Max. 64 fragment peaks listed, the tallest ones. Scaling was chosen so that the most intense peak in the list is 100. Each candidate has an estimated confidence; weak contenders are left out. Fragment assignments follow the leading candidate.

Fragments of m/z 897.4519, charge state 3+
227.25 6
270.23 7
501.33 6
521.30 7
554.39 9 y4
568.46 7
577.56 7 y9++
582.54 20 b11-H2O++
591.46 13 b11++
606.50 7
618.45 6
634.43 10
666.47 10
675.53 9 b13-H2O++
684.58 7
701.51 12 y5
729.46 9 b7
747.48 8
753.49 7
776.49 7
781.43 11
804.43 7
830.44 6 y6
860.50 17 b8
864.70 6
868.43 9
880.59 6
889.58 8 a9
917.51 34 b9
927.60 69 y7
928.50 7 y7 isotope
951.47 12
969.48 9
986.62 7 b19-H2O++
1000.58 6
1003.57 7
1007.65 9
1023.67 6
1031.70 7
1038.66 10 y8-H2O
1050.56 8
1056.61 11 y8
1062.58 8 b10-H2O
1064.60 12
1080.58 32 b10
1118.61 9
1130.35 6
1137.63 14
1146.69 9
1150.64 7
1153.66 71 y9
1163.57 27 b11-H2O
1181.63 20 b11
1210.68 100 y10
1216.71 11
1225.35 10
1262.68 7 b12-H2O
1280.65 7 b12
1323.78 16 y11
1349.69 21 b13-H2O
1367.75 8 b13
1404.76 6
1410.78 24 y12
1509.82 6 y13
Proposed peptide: VLSKADDMGYTVSIGPEPEFFLFK, very strong, 99%
Modified residues: none | Chemical formula: C126H188N26O37S | Theoretical neutral mass: 2689.3349 Da | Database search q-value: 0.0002 | Precursor neutral mass: 2689.334 Da | Order not shown by the fragments: V1-D7, F21-K24

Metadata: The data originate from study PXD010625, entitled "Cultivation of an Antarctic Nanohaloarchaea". Protein cleavage by trypsin. For these measurements the instrument was Orbitrap Fusion Lumos. Expect fragment mass errors of up to 0.5 m/z.